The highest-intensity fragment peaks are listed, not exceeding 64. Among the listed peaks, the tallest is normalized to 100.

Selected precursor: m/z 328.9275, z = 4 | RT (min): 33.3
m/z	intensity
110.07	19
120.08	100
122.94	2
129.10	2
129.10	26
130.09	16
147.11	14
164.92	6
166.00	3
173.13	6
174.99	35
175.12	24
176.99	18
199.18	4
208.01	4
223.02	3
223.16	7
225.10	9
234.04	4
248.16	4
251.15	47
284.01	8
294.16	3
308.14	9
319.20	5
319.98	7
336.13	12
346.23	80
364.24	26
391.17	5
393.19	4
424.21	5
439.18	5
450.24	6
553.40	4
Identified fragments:
110.07 imm H
120.08 imm F
129.10 y1-18
130.09 y1-17
147.11 y1
223.16 a2
225.10 internal SH
248.16 y2
251.15 b2
294.16 y5^2
319.20 y3
346.23 b3-18
364.24 b3
393.19 y7-17^2
450.24 y4
Interpretation: HLLFQSHMATK
Chance of being right: 0.99
PTMs: none
Elemental formula: C59H93N17O15S
Precursor error: +3.9 ppm
Cleavages seen: 7 of 10
Source protein: Septin-10 (SEPTIN10, Q9P0V9)
Residues: 9-19
Species: Homo sapiens
Observed mass: 1311.681 Da
Residues the ladder does not order: H1-L2, F4-S6

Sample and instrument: The sample was obtained from Homo sapiens. Peptides were generated by digestion with trypsin. Dissociation method: HCD.